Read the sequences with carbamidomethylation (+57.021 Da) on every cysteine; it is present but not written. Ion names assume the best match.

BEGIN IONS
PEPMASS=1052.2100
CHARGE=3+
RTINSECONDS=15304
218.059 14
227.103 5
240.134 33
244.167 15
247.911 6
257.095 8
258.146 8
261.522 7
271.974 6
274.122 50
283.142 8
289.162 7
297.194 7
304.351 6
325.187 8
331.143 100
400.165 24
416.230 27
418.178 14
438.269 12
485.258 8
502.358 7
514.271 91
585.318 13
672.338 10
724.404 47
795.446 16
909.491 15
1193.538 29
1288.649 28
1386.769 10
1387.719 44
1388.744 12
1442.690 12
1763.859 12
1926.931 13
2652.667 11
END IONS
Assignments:
289.162  y3+
514.271  y5+
724.404  y7+
795.446  y8+
909.491  y9+
1288.649  y12+
1387.719  y13+
274.122  b2+
331.143  b3+
218.059  internal CG
240.134  internal GLS-H2O
258.146  internal GLS
283.142  internal NAP
418.178  internal CGLS
Top hit: ICGLSPTTTLAIYFEVVNQHNAPIPQGGR selected as M+1
P(correct): 0.90
Mods: only the fixed ones | Molecular formula: C140H221N39O42S | Intensity explained: 64% | Protein match: Protein transport protein Sec23A (SEC23A, Q15436) | Organism: Homo sapiens | Stretches of unproven order: I1-C2, L4-V16, N18-H20, P23-I24, P25-Q26, G27-R29

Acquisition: Source species: Homo sapiens. Sample details: material: eutopic endometrial stromal cells; method: SILAC spike-in standard, Q Exactive LC-MS/MS. Protease used: trypsin. Fragmentation: HCD.